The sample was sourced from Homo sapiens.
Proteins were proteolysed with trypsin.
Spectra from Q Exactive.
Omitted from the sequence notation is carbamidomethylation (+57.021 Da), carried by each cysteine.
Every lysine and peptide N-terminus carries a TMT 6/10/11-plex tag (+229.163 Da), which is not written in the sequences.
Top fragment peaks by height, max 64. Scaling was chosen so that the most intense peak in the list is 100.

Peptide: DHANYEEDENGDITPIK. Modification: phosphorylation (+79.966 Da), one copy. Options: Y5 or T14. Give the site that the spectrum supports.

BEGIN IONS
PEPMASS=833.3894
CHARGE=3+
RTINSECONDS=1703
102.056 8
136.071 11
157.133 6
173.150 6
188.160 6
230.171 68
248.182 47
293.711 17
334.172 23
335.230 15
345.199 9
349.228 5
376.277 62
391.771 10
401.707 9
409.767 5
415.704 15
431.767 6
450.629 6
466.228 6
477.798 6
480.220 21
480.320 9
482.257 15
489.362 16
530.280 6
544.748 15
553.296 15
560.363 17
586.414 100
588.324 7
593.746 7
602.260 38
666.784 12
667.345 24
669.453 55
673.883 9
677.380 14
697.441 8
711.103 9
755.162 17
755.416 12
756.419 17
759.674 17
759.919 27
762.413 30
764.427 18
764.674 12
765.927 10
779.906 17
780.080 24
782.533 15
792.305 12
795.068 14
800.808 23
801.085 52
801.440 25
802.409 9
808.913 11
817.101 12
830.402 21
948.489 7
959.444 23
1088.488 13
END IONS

b8^2 at 602.260, b5 at 830.402 and b6 at 959.444: consistent with T14, not with Y5. The modification is placed on T14, which gives DHANYEEDENGDIT(ph)PIK.

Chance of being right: 0.99
Ions assigned:
102.06 Imm-E
230.17 cleaved tag
293.71 y3^2
334.17 b4^2
335.23 y4-H3PO4^2
345.20 b1
376.28 y1
391.77 y5-H3PO4^2
415.70 b5^2
477.80 y7-H3PO4^2
482.26 b2
489.36 y2
544.75 b7^2
553.30 b3
586.41 y3
593.75 b8-NH3^2
602.26 b8^2
666.78 b9^2
667.35 b4
669.45 y4-H3PO4
782.53 y5-H3PO4
802.41 a5
830.40 b5
959.44 b6
1088.49 b7